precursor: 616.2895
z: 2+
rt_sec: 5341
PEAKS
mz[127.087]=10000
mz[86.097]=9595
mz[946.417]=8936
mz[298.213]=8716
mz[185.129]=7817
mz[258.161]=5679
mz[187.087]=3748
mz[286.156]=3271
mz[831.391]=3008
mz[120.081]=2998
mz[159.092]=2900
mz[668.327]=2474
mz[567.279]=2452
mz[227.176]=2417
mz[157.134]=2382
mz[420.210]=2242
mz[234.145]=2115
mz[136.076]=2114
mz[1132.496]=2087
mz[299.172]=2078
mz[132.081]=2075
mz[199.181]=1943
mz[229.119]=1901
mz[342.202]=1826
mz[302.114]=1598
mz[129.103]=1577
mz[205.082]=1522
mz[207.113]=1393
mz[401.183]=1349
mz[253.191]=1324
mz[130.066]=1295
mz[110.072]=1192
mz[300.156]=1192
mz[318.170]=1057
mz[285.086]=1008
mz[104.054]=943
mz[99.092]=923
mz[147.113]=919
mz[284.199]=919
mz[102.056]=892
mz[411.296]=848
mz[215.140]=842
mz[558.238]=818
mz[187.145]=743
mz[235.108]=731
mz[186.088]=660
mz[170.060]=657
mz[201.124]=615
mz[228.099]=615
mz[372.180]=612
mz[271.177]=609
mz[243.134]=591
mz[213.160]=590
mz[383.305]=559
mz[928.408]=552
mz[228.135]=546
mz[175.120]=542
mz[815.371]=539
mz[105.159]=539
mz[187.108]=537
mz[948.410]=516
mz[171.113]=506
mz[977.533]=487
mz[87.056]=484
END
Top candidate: VWDYTFGESK 99%
Mods: none
Calculated mass: 1230.5557 Da
Matched intensity: 36%
Bond coverage: 8 of 9
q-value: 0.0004
Protein match: Uncharacterized protein (NEMVEDRAFT_v1g186733, A7S7W1)
Species: Nematostella vectensis
Observed mass: 1230.564 Da
Cleavage: one end was not made by the enzyme
Residues the ladder does not order: G7-E8
Fragment matches:
147.113 y1 +K
234.145 y2 +S
420.210 y4 +GE
567.279 y5 +F
668.327 y6 +T
831.391 y7 +Y
946.417 y8 +D
1132.496 y9 +W
286.156 b2 +VW
401.183 b3 +D
129.103 y1-18
928.408 y8-18
558.238 y9-17(2+)
258.161 a2
102.056 Imm-E
120.081 Imm-F
136.076 Imm-Y
159.092 Imm-W

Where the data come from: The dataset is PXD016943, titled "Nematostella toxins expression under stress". Taxonomy: Nematostella vectensis. The sample: material: whole polyps (3 females pooled); strain: North Carolina population; treatment: control (20 °C, normal conditions). Proteins were proteolysed with trypsin. Tandem mass spectra were obtained on Q Exactive by means of HCD fragmentation.